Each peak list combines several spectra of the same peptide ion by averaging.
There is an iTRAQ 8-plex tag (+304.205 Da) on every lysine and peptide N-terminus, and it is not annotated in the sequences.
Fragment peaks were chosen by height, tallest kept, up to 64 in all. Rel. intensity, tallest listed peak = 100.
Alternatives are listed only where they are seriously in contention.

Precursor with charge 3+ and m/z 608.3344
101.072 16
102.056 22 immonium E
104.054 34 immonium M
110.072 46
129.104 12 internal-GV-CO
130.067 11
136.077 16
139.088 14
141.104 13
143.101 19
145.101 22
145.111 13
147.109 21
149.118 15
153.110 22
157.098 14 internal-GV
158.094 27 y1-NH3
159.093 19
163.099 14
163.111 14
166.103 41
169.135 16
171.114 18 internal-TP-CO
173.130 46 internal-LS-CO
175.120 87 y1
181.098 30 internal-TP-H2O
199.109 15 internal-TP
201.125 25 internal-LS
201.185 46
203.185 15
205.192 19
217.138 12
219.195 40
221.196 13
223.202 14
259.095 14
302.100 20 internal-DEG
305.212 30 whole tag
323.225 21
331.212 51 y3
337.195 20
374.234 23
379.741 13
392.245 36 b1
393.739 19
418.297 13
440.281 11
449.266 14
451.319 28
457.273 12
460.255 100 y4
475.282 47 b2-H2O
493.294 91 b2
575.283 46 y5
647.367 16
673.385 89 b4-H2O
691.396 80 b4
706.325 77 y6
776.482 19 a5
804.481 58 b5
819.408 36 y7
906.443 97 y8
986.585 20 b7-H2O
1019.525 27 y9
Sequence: STPTLLSLMDEGVR, 99%
Modifications: only the fixed ones
Bond coverage: 11 of 13
Protein match: Uncharacterized sulfatase YdeN (ydeN, P77318)
Protein's organism: Escherichia coli

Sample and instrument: Biological source: Escherichia coli. The method of fragmentation was HCD.